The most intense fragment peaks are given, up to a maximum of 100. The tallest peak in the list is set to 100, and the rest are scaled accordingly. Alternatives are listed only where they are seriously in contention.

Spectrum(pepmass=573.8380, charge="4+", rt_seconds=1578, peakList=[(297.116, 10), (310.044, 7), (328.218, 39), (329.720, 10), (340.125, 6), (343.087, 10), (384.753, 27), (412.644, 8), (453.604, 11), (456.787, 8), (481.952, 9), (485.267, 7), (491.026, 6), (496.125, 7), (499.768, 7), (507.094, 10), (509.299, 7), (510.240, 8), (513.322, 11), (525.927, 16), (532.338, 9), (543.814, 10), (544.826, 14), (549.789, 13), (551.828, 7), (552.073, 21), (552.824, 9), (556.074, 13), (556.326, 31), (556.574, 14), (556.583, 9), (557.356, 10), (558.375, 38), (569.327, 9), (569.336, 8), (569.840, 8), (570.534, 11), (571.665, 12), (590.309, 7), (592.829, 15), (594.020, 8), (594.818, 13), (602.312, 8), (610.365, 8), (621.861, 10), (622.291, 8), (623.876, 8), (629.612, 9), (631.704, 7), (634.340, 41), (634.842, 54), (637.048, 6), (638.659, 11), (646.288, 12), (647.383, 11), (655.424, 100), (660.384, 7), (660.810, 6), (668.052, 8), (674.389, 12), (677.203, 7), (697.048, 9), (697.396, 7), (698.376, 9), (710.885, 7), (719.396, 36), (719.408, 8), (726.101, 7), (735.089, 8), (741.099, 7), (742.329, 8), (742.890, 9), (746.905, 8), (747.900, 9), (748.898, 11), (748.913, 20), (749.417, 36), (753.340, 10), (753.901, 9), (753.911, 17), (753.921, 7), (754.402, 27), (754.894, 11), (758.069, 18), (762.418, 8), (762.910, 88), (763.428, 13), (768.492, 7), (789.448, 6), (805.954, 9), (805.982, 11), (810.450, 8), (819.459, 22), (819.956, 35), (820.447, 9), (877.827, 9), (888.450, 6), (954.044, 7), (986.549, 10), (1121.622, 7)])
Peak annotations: 558.375 = y5 | 655.424 = y6 +P | 328.218 = y6^2+ | 384.753 = y7^2+ +L | 456.787 = y9^2+ +GS | 513.322 = y10^2+ +L | 741.099 = y21^3+ | 556.074 = y21^4+ | 634.340 = b12^2+ | 719.396 = b14^2+ +LG | 762.910 = b15^2+ +S | 819.459 = b16^2+ +L | 697.396 = b20^3+ | 735.089 = b21^3+ +L | 1121.622 = b11-NH3 | 710.885 = b14-NH3^2+ | 753.901 = b15-H2O^2+ | 754.402 = b15-NH3^2+ | 810.450 = b16-H2O^2+ | 569.336 = prec-H2O^4+ | 556.326 = y21^4+ iso1 | 556.574 = y21^4+ iso2 | 634.842 = b12^2+ iso1 | 819.956 = b16^2+ iso1
Top candidate: APAASRLRVESELGSLPKRALA
ID confidence: 90%
PTMs: none
Elemental formula: C99H174N32O30
Precursor mass error: +6.8 ppm
Explained intensity: 46%
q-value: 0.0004
Order taken from the database: P2-E12, K18-A20

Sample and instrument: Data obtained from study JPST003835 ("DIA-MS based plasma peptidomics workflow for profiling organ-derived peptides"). Source organism: Mus musculus. Sample conditions: material: liver; extract: endogenous peptide extract. These peptides were analyzed without prior protease digestion. Acquisition instrument: timsTOF HT.